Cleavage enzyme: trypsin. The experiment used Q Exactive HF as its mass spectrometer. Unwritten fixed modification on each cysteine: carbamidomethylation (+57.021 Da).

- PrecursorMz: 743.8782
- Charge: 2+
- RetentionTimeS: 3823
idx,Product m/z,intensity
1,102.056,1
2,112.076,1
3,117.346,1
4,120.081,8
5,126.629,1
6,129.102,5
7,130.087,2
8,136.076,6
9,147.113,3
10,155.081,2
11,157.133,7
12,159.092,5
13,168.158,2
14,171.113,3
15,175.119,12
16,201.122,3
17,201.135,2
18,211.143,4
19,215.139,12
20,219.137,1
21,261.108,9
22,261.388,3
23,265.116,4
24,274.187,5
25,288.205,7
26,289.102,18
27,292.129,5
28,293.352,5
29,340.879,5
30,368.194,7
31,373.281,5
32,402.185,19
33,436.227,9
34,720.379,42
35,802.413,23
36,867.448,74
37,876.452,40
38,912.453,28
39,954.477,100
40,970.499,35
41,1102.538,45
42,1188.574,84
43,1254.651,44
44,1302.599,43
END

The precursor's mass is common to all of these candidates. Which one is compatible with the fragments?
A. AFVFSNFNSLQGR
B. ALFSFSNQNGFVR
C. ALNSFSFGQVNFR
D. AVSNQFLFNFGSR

C, i.e. ALNSFSFGQVNFR. Matched b and y ions by option: 1 for A, 4 for B, 7 for C and 2 for D.

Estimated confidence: secure, 99%
What each peak is:
y1	175.12
y3	436.23
y6	720.38
y7	867.45
y8	954.48
y10	1188.57
y11	1302.60
b4-H2O	368.19
a2	157.13
internal SFG	292.13
imm(F)	120.08